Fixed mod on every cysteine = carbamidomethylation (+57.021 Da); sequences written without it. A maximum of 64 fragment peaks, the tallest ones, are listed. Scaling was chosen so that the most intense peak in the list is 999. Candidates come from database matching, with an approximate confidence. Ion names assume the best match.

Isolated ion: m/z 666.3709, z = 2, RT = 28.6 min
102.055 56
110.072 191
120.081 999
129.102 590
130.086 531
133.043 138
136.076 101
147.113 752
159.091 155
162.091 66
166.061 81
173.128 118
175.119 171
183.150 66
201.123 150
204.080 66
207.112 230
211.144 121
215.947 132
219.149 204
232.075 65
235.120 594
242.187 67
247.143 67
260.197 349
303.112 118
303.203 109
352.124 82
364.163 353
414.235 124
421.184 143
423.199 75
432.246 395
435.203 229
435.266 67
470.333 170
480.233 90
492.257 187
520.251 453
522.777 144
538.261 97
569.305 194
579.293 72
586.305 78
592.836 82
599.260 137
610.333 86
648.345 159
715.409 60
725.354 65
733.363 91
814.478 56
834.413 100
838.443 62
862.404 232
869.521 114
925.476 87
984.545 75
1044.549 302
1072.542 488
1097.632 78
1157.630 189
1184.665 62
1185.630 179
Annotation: 102.06 imm E | 120.08 imm F | 129.10 y1-18 | 130.09 y1-17 | 147.11 y1 | 207.11 a2 | 242.19 y2-18 | 260.20 y2 | 435.27 y7(2+) | 470.33 y4 | 480.23 b8(2+) | 592.84 y10(2+) | 733.36 b6 | 834.41 a7 | 862.40 b7 | 869.52 y7 | 984.55 y8 | 1044.55 a9 | 1072.54 b9 | 1097.63 y9 | 1157.63 a10 | 1184.67 y10 | 1185.63 b10
Candidates: {"FSLDNREPLIK": "99%"}
Modified residues: none
Elemental formula: C60H98N16O18
Theoretical neutral mass: 1330.7245 Da
Explained intensity: 49%
Cleavages seen: 9 of 10
Source protein: T-complex protein 1 subunit epsilon (EmuJ_000717700, A0A068Y534)
Residues: 160-170
Protein's organism: Echinococcus multilocularis
Precursor neutral mass: 1330.727 Da
Order taken from the database: N5-R6

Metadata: In terms of species, the sample is from Echinococcus multilocularis. Recorded for this sample: material: metacestode vesicle tissue; method: nanoLC C18, Q Exactive, data-dependent label-free. The digestion used trypsin. Ion dissociation was performed by HCD.